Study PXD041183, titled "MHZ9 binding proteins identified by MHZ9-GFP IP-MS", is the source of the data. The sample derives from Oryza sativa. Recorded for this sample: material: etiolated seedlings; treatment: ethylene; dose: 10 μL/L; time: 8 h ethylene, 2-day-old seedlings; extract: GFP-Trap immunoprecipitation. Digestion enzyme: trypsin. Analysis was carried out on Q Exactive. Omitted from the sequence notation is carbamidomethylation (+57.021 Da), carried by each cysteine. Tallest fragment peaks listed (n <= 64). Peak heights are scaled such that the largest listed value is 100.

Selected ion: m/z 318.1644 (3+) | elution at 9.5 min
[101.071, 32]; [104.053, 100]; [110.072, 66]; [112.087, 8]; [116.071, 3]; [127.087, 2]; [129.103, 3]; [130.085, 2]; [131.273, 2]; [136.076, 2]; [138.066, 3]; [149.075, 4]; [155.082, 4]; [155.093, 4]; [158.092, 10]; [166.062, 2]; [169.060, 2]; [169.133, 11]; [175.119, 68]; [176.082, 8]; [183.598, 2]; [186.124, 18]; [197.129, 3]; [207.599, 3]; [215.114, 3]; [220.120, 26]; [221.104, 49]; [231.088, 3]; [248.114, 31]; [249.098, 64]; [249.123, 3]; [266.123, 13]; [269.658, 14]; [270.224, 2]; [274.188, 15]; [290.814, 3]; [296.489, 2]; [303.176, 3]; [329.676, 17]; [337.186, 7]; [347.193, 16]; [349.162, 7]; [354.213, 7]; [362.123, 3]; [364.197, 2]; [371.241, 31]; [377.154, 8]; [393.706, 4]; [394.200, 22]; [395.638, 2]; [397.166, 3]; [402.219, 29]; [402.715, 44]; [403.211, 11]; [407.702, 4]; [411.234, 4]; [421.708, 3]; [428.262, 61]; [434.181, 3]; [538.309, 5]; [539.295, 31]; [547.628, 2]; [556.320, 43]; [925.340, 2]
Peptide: MQHQGPVR
Probability correct: 99%
Other contenders: none close
Elemental formula: C39H65N15O11S | Precursor mass error: +0.5 ppm | Matched intensity: 57% | Bond coverage: 6 of 7
Fragment annotation: y1 +R (175.119) | y2 +V (274.188) | y3 +P (371.241) | y3++ (186.124) | y4 +G (428.262) | y5 +Q (556.320) | y6++ +H (347.193) | b3 +MQH (397.166) | y1-NH3 (158.092) | y3-NH3 (354.213) | y4-NH3 (411.234) | y5-NH3 (539.295) | int. GP-CO (127.087) | int. GP (155.082) | int. PV-CO (169.133) | int. PV (197.129) | int. QH (266.123) | imm Q (101.071) | imm M (104.053) | imm H (110.072) | imm R-NH3 (112.087)